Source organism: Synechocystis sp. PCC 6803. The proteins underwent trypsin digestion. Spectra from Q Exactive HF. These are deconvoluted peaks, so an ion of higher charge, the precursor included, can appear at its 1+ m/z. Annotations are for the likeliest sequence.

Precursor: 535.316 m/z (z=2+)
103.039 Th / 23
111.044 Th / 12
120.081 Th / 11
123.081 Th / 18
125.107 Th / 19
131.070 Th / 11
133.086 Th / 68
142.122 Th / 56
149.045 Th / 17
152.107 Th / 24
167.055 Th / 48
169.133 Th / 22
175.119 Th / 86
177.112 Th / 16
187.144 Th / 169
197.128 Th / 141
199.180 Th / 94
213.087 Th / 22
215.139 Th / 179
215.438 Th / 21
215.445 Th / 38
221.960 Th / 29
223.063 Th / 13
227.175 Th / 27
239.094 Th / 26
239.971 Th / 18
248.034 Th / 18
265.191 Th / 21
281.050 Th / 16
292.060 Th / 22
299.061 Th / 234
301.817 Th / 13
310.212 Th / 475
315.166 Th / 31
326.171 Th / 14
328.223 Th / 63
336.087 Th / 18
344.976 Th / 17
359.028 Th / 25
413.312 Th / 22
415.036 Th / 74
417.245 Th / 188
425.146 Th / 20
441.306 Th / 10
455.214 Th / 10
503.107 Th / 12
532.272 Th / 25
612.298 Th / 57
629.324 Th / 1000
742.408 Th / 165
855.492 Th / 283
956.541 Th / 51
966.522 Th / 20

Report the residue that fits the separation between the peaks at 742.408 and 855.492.
A gap of 113.084 fits leucine or isoleucine (L/I), residue mass 113.084.

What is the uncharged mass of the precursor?
Neutral mass: 1068.617 Da; formula: (m/z − 1.00728) × 2.

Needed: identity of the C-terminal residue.
Residue: arginine (R).

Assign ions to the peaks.
175.119 y1, 187.144 a2, 197.128 b2-H2O, 199.180 LI-CO internal, 213.087 PD internal, 215.139 b2, 227.175 LI internal, 310.212 b3-H2O, 315.166 y5^2+, 326.171 IPD internal, 328.223 b3, 413.312 a4, 417.245 y3, 441.306 b4, 455.214 PDIE internal, 532.272 y4, 612.298 y5-NH3, 629.324 y5, 742.408 y6, 855.492 y7, 956.541 y8

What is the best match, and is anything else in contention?
LTLIPDIER - 0.99

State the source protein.
Slr1958 protein (slr1958, P74094), residues 42 to 50.